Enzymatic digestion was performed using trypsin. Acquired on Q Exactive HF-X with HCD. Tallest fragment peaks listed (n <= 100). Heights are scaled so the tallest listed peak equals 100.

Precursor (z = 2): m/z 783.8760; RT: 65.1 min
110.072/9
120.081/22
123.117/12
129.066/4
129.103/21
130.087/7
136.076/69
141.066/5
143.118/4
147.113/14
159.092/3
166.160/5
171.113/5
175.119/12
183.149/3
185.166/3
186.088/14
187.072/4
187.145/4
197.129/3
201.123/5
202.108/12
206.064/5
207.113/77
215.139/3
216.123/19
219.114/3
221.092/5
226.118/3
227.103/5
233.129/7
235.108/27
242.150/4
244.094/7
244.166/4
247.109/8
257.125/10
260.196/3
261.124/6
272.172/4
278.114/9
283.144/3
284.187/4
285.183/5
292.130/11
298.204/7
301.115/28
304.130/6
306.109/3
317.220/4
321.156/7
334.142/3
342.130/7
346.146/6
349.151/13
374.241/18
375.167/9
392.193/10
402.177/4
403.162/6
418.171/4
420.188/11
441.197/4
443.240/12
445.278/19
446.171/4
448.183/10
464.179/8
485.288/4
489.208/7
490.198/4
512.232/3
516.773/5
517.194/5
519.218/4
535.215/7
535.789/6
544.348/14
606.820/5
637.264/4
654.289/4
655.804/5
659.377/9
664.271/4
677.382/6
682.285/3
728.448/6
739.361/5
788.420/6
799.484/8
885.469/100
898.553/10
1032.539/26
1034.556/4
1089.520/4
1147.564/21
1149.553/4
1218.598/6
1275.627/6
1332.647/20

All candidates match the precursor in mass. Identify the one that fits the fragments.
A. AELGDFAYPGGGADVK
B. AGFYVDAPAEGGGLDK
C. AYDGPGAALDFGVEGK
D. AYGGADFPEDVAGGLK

D; AYGGADFPEDVAGGLK. Matched b and y ions stand at 1 for A, 2 for B, 3 for C and 22 for D.

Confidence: 99%
Explained peaks: 147.113: y1, 260.196: y2, 317.220: y3, 374.241: y4, 445.278: y5, 544.348: y6, 659.377: y7, 788.420: y8, 885.469: y9, 443.240: y9^2, 1032.539: y10, 516.773: y10^2, 1147.564: y11, 1218.598: y12, 1275.627: y13, 1332.647: y14, 235.108: b2, 292.130: b3, 349.151: b4, 420.188: b5, 535.215: b6, 682.285: b7, 129.103: y1-H2O, 130.087: y1-NH3, 739.361: y15-H2O^2, 402.177: b5-H2O, 664.271: b7-H2O, 207.113: a2, 321.156: a4, 392.193: a5, 654.289: a7, 129.066: int. GA, 143.118: int. VA-CO, 171.113: int. VA, 186.088: int. GGA, 187.072: int. AD, 221.092: int. YG, 227.103: int. PE, 244.094: int. GAD, 278.114: int. YGG, 301.115: int. GGAD, 334.142: int. ADF, 342.130: int. PED, 441.197: int. PEDV, 120.081: imm(F), 136.076: imm(Y)